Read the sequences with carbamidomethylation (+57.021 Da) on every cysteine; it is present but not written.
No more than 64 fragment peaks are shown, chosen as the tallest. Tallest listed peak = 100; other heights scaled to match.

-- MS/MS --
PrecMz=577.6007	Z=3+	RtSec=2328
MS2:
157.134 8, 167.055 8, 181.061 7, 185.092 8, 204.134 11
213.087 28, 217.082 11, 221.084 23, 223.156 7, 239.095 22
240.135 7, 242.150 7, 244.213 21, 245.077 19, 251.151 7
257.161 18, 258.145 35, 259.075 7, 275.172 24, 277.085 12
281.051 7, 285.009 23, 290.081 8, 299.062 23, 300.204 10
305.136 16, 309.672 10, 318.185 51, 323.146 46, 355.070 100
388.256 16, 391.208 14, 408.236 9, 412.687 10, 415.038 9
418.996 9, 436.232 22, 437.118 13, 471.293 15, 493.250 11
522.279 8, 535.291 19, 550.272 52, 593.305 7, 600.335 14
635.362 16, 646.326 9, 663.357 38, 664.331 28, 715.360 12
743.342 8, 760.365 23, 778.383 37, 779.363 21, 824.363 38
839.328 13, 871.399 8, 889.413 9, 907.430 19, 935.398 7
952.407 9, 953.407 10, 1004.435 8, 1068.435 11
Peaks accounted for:
ion	m/z
y2 +QK	275.172
y3 +I	388.256
y4 +M(+15.99)	535.291
y5 +E	664.331
y6 +C	824.363
y6²⁺	412.687
y7 +E	953.407
y8 +D	1068.435
b3 +GQH	323.146
b4 +I	436.232
b5 +G	493.250
b6 +G	550.272
b7 +I	663.357
b8 +D	778.383
b9 +E	907.430
y2-H2O	257.161
y2-NH3	258.145
y4-CH4SO	471.293
y5-CH4SO	600.335
y6-CH4SO	760.365
y7-H2O	935.398
y8-CH4SO	1004.435
b3-H2O	305.136
b7-NH3	646.326
b9-H2O	889.413
a4	408.236
a6	522.279
a7	635.362
DE-CO internal	217.082
HI-CO internal	223.156
IQ internal	242.150
DE internal	245.077
HI internal	251.151
EM(+15.99)-H2O internal	259.075
EM(+15.99) internal	277.085
EC internal	290.081
CEM(+15.99) internal	437.118
ID: GQHIGGIDECEM(+15.99)IQK
ID confidence: 0.99
Other contenders: n/a
Calculated mass: 1729.7764 Da
Mass error: +2.3 ppm
Bond coverage: 11 of 14
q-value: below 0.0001
Source protein: Transcription factor BTF3, putative (EHI_198870, C4LWT3)
Residues: 74-88
Species: Entamoeba histolytica
Precursor neutral mass: 1729.780 Da
Residues the ladder does not order: G1-H3, Q14-K15

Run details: In terms of species, the sample is from Entamoeba histolytica HM-1:IMSS. The sample: strain: HM-1:IMSS; material: trophozoites; genotype: HA-EhRacM overexpression; treatment: DSP crosslinking; medium: BIS medium; extract: anti-HA co-immunoprecipitation eluate. The protease here was trypsin. Instrument | Orbitrap Fusion Lumos.